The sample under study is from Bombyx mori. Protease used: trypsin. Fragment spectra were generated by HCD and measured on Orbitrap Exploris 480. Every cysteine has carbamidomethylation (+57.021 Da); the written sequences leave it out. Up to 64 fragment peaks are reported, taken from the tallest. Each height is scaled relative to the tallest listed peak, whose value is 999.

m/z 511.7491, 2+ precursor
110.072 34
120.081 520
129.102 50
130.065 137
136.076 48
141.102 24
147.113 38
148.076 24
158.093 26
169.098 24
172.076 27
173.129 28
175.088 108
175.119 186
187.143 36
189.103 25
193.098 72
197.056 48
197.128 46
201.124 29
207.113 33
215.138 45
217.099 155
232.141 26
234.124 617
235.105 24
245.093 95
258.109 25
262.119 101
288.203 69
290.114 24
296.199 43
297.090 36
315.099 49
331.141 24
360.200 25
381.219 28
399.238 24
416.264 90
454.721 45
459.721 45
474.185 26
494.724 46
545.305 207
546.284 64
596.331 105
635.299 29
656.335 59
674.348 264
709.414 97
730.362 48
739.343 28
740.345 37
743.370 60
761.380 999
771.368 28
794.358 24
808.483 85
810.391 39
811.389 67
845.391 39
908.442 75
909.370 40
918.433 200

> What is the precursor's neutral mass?
Taking the proton mass 1.00728 off the m/z and then multiplying by 2 gives 1021.484 Da.

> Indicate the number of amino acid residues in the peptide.
8 residues long.

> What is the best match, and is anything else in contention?
NFSEEQLR, 0.99

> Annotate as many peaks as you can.
| m/z | ion |
|---|---|
| 120.081 | Imm-F |
| 158.093 | y1-NH3 |
| 175.119 | y1 |
| 234.124 | a2 |
| 245.093 | b2-NH3 |
| 258.109 | internal EQ |
| 262.119 | b2 |
| 288.203 | y2 |
| 331.141 | b3-H2O |
| 399.238 | y3-NH3 |
| 416.264 | y3 |
| 474.185 | internal SEEQ |
| 545.305 | y4 |
| 656.335 | y5-H2O |
| 674.348 | y5 |
| 743.370 | y6-H2O |
| 761.380 | y6 |
| 908.442 | y7 |

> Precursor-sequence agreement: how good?
That is an error of +0.8 ppm, since the calculated m/z is 511.7487.

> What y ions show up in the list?
y1, y2, y3, y4, y5, y6 and y7.

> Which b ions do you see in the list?
b2.